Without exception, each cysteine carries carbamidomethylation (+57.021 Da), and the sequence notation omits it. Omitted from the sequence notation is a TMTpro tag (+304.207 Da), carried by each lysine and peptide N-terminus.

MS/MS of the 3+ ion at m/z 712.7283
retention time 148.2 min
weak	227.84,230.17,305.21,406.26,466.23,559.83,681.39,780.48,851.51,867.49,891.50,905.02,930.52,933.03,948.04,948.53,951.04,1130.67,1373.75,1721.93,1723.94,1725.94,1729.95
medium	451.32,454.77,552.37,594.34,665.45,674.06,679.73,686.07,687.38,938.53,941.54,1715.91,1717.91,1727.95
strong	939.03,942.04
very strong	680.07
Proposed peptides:
  TFQARPLS[+79.9663]ADLTK | near certain, 99%
Mass error: -0.3 ppm
Bond coverage: 9 of 12
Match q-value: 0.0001
Protein: Uncharacterized protein KIAA1671 (KIAA1671, Q9BY89)
Protein positions: 501-513
Species: Homo sapiens
Observed mass: 2135.163 Da
Order not fixed by the main ion series: F2-Q3, A4-R5, P6-L7
What each peak is: 451.32 y1 | 552.37 y2 | 665.45 y3 | 780.48 y4 | 851.51 y5 | 406.26 b1 | 681.39 b3 | 454.77 b5(2+) | 559.83 b7(2+) | 1130.67 y8-H3PO4 | 891.50 b5-NH3 | 594.34 b8-H3PO4(2+) | 1373.75 b10-H3PO4 | 687.38 b10-H3PO4(2+) | 680.07 p-H3PO4(3+) | 305.21 whole tag

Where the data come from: The sample was obtained from Homo sapiens. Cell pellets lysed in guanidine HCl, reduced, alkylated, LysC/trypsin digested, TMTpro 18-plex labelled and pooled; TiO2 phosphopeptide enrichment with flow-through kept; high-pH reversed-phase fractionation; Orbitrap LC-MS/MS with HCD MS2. Sample conditions: method: TMTpro 18-plex, Orbitrap HCD MS2. Protein cleavage by trypsin. Fragmentation used: HCD.